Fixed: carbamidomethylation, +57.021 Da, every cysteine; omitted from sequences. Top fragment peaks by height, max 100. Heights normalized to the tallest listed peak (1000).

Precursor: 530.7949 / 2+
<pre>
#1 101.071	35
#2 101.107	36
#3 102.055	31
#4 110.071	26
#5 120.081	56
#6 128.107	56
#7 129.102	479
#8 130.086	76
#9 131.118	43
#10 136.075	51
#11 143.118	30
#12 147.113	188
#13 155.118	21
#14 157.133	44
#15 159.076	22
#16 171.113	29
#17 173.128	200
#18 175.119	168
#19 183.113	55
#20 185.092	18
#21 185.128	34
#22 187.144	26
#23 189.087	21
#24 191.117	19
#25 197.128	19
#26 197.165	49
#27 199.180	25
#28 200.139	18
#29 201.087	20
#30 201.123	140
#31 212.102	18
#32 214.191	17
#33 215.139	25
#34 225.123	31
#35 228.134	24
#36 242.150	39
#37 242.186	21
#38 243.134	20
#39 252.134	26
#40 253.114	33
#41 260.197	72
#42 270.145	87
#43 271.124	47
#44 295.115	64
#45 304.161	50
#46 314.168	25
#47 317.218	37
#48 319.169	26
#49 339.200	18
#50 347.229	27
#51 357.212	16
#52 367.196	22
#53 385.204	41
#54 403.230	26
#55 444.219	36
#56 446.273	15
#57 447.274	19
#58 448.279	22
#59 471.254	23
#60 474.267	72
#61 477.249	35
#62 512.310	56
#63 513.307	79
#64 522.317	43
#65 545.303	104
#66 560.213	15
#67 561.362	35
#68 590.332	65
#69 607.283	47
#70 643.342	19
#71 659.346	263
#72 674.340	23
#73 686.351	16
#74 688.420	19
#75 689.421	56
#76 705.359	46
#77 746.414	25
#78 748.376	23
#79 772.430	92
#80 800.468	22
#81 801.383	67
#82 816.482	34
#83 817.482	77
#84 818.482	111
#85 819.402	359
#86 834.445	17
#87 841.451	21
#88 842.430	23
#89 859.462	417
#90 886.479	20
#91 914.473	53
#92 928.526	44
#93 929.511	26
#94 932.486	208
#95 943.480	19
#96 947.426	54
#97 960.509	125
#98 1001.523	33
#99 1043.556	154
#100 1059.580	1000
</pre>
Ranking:
  KINDLCGIK (prob. 99%)
Modifications: only the fixed ones | Monoisotopic mass: 1059.5747 Da | Precursor mass error: +0.5 ppm | Matched intensity: 25% | Cleavages seen: 8 of 8 | Observed mass: 1059.575 Da | Order taken from the database: none
Fragment matches:
* 147.113 = y1+
* 260.197 = y2+
* 317.218 = y3+
* 477.249 = y4+
* 590.332 = y5+
* 705.359 = y6+
* 819.402 = y7+
* 932.486 = y8+
* 242.186 = b2+
* 471.254 = b4+
* 914.473 = b8+
* 129.102 = y1-H2O+
* 130.086 = y1-NH3+
* 339.200 = b3-NH3+
* 101.107 = a1+
* 214.191 = a2+
* 886.479 = a8+

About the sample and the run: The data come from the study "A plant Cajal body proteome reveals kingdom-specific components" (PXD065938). Sample origin: Nicotiana benthamiana. The study isolates plant Cajal bodies from Nicotiana benthamiana leaves by fluorescence-activated nuclei and particle sorting of coilin-GFP-labelled particles and profiles them by label-free proteomics against nuclear input and negative-control samples. TurboID proximity labelling with Cajal body proteins as baits, against free TurboID, complements the isolated proteome. The deposited runs are search-engine peak list partitions, each pooling spectra from all samples of one experiment. Experimental condition: material: leaf nuclear fractions and isolated Cajal bodies; extract: fluorescence-activated sorted nuclei and particles, crosslink reversed; method: label-free, Orbitrap Exploris 480, top20 HCD; pooled peak list. Digestion protease: trypsin. The software merged each recognised isotope cluster into one peak at charge 1.